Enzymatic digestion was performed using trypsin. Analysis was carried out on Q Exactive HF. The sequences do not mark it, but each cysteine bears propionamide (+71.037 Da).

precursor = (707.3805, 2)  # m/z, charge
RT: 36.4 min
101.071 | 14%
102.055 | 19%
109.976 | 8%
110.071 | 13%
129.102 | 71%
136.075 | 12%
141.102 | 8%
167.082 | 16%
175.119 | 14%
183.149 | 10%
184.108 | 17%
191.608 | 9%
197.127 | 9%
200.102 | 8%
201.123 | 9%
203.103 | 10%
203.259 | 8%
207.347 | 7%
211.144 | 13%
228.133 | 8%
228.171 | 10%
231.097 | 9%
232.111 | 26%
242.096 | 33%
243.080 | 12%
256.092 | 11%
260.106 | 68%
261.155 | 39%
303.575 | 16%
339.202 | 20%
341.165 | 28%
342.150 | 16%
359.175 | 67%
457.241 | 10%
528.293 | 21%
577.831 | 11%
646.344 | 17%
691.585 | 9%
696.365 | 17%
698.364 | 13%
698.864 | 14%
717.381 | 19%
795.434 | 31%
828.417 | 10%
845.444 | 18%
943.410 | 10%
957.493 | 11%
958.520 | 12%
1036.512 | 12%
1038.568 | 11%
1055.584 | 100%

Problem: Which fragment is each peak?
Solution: 101.071 -> a1+, 183.149 -> int(PL-CO), 197.127 -> int(VP), 200.102 -> int(QA), 211.144 -> int(PL), 228.133 -> int(QV), 228.171 -> int(VK), 232.111 -> a2+, 242.096 -> b2-H2O+, 243.080 -> b2-NH3+, 260.106 -> b2+, 261.155 -> y2+, 339.202 -> int(PLQ), 341.165 -> b3-H2O+, 342.150 -> b3-NH3+, 359.175 -> b3+, 528.293 -> y10++, 577.831 -> y11++, 646.344 -> y6+, 698.364 -> p-H2O++, 698.864 -> p-NH3++, 717.381 -> y7+, 828.417 -> y8-NH3+, 845.444 -> y8+, 958.520 -> y9+, 1036.512 -> b10-H2O+, 1038.568 -> y10-NH3+, 1055.584 -> y10+

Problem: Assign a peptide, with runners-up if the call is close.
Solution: QMVPLQASAQVKN
Confidence: firm
Other candidates: none found

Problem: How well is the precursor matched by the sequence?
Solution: Theoretical m/z 707.3796; mass error +1.3 ppm.